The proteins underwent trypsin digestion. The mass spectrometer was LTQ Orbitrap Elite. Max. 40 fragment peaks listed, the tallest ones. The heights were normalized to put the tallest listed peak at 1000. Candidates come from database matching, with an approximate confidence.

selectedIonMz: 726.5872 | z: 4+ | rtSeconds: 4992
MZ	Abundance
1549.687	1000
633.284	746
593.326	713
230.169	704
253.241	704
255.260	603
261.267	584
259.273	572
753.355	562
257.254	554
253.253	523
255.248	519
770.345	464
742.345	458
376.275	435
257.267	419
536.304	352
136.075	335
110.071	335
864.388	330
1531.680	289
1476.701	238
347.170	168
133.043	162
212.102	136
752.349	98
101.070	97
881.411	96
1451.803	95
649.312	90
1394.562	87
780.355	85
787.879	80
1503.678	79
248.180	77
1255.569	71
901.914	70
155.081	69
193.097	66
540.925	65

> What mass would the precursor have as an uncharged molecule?
Result 2902.320 Da; calc: (m/z − 1.00728) × 4.

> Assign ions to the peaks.
376.275 y_1 +K[+229.1629] | 536.304 y_2 +C[+57.0215] | 593.326 y_3 +G | 753.355 y_4 +C[+57.0215] | 881.411 y_5 +Q | 1255.569 y_9 | 633.284 b_4 | 770.345 b_5 +H | 1549.687 b_9 | 901.914 b_12 2+ +VPG | 864.388 y_5-NH3 | 1531.680 b_9-H2O | 742.345 a_5 | 155.081 int. PG | 212.102 int. PGG | 780.355 int. M[+15.9949]C[+57.0215]K[+229.1629]D | 101.070 Q immonium | 110.071 H immonium | 133.043 C(cam) immonium | 136.075 Y immonium | 230.169 tag ion

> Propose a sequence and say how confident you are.
[+229.1629]-AGC[+57.0215]DHM[+15.9949]C[+57.0215]K[+229.1629]DVPGGYQC[+57.0215]GC[+57.0215]K[+229.1629]
Match confidence: 99%

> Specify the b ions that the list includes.
b4, b5, b9 and b12.